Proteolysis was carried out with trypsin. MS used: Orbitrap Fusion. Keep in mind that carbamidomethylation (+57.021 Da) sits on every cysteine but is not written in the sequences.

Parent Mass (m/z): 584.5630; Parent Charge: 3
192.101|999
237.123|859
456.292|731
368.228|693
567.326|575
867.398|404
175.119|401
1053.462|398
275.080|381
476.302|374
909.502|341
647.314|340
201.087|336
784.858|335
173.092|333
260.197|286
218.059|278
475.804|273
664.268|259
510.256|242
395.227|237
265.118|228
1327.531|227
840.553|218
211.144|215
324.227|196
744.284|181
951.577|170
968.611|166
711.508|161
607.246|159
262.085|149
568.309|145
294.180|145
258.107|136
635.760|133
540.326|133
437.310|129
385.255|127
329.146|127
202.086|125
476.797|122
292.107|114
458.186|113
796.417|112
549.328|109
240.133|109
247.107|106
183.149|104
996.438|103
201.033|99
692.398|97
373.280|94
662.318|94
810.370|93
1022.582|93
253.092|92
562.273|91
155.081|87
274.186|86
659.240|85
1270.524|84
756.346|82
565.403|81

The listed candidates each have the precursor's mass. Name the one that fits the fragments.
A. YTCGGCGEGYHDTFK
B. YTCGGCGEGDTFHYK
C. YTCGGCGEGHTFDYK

Best fit: A
The number of matched b and y ions is 15 for A, 11 for B and 11 for C.

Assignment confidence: 99%
Labelled peaks: y2 294.180, y3 395.227, y4 510.256, y5 647.314, y6 810.370, y7 867.398, y8 996.438, y9 1053.462, y10^2 607.246, y11 1270.524, y11^2 635.760, y12 1327.531, y12^2 664.268, y13^2 744.284, b2 265.118, b2-H2O 247.107, a2 237.123, internal CGG 275.080